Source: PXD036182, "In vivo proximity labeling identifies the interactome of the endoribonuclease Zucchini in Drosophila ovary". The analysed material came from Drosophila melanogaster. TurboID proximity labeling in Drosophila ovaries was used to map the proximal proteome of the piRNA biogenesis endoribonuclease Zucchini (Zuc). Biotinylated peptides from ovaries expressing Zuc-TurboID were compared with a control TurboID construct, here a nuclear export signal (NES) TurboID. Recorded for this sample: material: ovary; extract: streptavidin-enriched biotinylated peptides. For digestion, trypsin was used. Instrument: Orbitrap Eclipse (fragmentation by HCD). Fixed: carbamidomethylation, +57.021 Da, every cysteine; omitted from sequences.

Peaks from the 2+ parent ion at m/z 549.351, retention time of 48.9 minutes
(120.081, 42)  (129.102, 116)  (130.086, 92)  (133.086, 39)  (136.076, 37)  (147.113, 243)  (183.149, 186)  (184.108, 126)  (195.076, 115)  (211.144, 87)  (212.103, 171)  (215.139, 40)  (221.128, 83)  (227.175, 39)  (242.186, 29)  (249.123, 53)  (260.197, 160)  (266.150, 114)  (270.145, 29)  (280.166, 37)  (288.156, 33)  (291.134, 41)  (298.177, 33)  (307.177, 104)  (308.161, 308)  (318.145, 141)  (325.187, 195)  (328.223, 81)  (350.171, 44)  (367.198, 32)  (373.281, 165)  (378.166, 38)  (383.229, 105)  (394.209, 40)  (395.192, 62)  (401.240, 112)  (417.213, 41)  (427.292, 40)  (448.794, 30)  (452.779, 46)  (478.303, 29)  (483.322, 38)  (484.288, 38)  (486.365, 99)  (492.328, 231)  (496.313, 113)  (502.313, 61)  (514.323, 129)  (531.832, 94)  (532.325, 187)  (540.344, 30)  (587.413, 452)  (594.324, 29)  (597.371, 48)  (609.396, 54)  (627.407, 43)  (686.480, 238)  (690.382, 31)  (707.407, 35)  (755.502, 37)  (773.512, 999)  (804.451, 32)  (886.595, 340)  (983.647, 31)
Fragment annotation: y1 +K (147.113) | y2 +I (260.197) | y3 +L (373.281) | y4 +I (486.365) | y5 +T (587.413) | y6 +V (686.480) | y7 +S (773.512) | y8 +L (886.595) | y9 +P (983.647) | y9^2 (492.328) | b2 +NP (212.103) | b3 +L (325.187) | y1-18 (129.102) | y1-17 (130.086) | y2-18 (242.186) | y7-18 (755.502) | y9-18^2 (483.322) | b2-17 (195.076) | b3-18 (307.177) | b3-17 (308.161) | b4-18 (394.209) | b4-17 (395.192) | b6-18 (594.324) | b7-18 (707.407) | a2 (184.108) | p-18^2 (540.344) | int(PL-28) (183.149) | int(PL) (211.144) | int(TI) (215.139) | int(IL) (227.175) | int(SVT-18) (270.145) | int(PLS-18) (280.166) | int(SVT) (288.156) | int(PLS) (298.177) | int(TIL) (328.223) | int(LSVT) (401.240) | int(VTIL) (427.292)
Sequence: NPLSVTILIK, confident
Modifications: none | Chemical formula: C51H92N12O14 | Theoretical neutral mass: 1096.6856 Da | Intensity explained: 75% | Backbone bonds with an ion: 9 of 9 | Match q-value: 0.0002 | From protein: Chaperonin containing TCP1 subunit 6 (CCT6, Q9VXQ5) | Residues: 370-379 | Taxon: Drosophila melanogaster | Measured neutral mass: 1096.687 Da | Residues the ladder does not order: none